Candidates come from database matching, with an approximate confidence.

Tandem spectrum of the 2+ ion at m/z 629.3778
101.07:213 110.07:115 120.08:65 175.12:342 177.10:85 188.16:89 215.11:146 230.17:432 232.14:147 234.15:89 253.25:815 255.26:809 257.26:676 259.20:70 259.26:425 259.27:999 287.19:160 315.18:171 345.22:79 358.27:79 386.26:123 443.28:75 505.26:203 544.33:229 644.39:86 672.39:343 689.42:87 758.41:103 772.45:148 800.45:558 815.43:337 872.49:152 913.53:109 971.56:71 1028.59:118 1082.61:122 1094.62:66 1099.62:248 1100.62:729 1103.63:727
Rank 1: (+229.16)-GVGTQQIIGR
Confidence: 99%
Modifications: a TMT 6/10/11-plex tag on the N-terminus
Calculated mass: 1256.7404 Da
Backbone bonds with an ion: 9 of 9
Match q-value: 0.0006
Measured neutral mass: 1256.741 Da
Ion assignments:
800.45,b6
230.17,whole tag
672.39,b5
175.12,y1
544.33,b4
101.07,imm Q
287.19,b1
872.49,y8
772.45,a6
232.14,y2
215.11,y2-NH3
386.26,b2
913.53,b7
644.39,a5
358.27,a2
345.22,y3
443.28,b3
971.56,y9
259.20,a1

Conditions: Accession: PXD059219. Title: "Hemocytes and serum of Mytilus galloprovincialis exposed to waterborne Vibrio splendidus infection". The sample was prepared from Mytilus galloprovincialis. Hemolymph pools centrifuged into hemocytes and serum; urea/thiourea/CHAPS lysis, acetone precipitation, TCEP/IAA, trypsin digestion; TMT-10plex labelling (5 control, 5 infected), high-pH reversed-phase fractionation into 8 fractions; nanoLC-MS/MS on LTQ-Orbitrap Elite. Conditions of this sample: run type: fraction series; material: hemocytes; tmt mix: 5 control and 5 Vibrio splendidus infected pools; fraction: high pH fraction 5. Protease used: trypsin. Instrument used: LTQ Orbitrap Elite.